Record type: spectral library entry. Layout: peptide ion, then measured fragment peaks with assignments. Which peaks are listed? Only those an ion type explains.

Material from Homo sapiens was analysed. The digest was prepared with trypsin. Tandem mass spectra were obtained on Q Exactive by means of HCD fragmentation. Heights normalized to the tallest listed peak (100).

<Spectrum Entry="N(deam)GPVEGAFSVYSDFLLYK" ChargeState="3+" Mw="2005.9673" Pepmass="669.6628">
<mz>147.11 252.10 310.17 326.17 341.18 350.13 366.13 369.18 376.19 423.26 463.22 480.21 498.22 536.35 598.28 608.27 626.28 683.42 773.35 798.44 842.37 885.46 1031.49 1048.55</mz>
<i>64 17 84 37 19 67 15 13 44 69 48 11 16 17 37 12 71 21 13 23 18 100 51 70</i>
<assignment>"y_1" "b_3-H2O" "y_2" "int PVE" "a_4" "int SDF" "int YSD" "b_4" "int DFL" "y_3" "int SDFL" "b_5-H2O" "b_5" "y_4" "a_7" "b_7-H2O" "b_7" "y_5" "b_8" "y_6" "b_9-H2O" "y_7" "y_8-NH3" "y_8"</assignment>
</Spectrum>
Confidence: 98%

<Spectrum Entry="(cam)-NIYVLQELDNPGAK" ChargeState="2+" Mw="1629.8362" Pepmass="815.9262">
<mz>129.10 130.09 136.08 144.08 147.11 155.08 172.07 200.14 201.12 212.10 215.14 218.15 226.12 229.12 235.14 242.15 243.13 257.16 258.11 263.14 268.13 275.17 277.15 285.16 371.19 372.22 431.19 448.22 469.24 486.27 547.29 584.27 601.29 714.37 843.42 954.46 971.48 1084.57 1183.63 1346.69</mz>
<i>21 10 51 22 16 3 17 14 11 3 8 4 7 3 6 4 3 100 3 4 6 4 3 58 4 40 7 17 3 12 3 3 9 8 7 7 7 17 4 12</i>
<assignment>"y_1-H2O" "y_1-NH3" "immonium Y" "a_1" "y_1" "int PG" "b_1" "y_2-H2O" "y_2-NH3" "int NP" "int EL-CO" "y_2" "int PGA" "int LD" "int YV-CO" "int LQ" "int EL" "a_2" "int QE" "int YV" "b_2-NH3" "y_3" "int IY" "b_2" "int LQE" "y_4" "b_3-NH3" "b_3" "y_5-NH3" "y_5" "b_4" "y_6-NH3" "y_6" "y_7" "y_8" "y_9-NH3" "y_9" "y_10" "y_11" "y_12"</assignment>
</Spectrum>
Confidence: 85%

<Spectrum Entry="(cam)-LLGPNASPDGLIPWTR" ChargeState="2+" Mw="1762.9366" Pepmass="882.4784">
<mz>127.09 143.12 155.08 158.09 159.09 171.11 175.12 185.09 199.18 212.10 213.09 227.17 256.20 269.12 276.17 283.14 284.14 284.19 340.16 341.22 370.17 383.19 542.27 559.30 672.38 842.49 957.51 1054.57 1141.60 1212.64 1326.68 1423.74 1463.73 1480.75</mz>
<i>7 100 7 6 22 6 38 5 10 20 8 8 90 12 6 16 6 14 12 12 7 6 13 84 8 58 7 76 36 14 6 15 5 43</i>
<assignment>"int GP-CO" "a_1" "int GP" "y_1-NH3" "immonium W" "b_1" "y_1" "int SP" "int LI-CO" "int PN" "int PD" "int LI" "a_2" "int GPN" "y_2" "int PNA" "int PW" "b_2" "int GPNA" "b_3" "int PNAS" "int PDGL" "y_4-NH3" "y_4" "y_5" "y_7" "y_8" "y_9" "y_10" "y_11" "y_12" "y_13" "y_14-NH3" "y_14"</assignment>
</Spectrum>
Confidence: 85%